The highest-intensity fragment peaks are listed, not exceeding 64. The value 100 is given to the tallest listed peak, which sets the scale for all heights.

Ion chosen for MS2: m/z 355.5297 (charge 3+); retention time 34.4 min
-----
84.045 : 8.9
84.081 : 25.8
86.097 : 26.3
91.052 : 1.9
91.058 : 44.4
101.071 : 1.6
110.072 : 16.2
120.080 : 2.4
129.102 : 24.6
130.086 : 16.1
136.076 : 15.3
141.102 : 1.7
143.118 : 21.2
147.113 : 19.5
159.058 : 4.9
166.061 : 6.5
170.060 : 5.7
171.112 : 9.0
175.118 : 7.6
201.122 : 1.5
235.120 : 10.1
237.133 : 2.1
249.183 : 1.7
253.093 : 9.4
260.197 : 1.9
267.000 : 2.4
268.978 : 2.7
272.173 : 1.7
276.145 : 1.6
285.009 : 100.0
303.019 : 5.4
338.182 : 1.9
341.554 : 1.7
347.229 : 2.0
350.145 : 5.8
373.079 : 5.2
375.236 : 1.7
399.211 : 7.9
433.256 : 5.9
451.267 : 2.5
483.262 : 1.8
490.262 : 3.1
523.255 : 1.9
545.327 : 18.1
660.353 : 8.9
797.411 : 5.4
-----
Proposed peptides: {"VAPHDPTSLK": "99%"}
Modifications: none
Precursor mass error: +1.0 ppm
Share of listed intensity explained: 44%
Bond coverage: 8 of 9
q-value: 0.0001
Precursor neutral mass: 1063.567 Da
Peak annotations:
y_1+	147.113
y_2+	260.197
y_3+	347.229
y_5+	545.327
y_6+	660.353
y_7+	797.411
y_7++	399.211
y_9++	483.262
b_2+	171.112
y_1-H2O+	129.102
y_1-NH3+	130.086
a_2+	143.118
int(PHD)	350.145
imm K-NH3	84.081
imm L/I	86.097
imm H	110.072

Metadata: Proteins were cut into peptides with trypsin. What were the spectra measured on? Q Exactive Plus.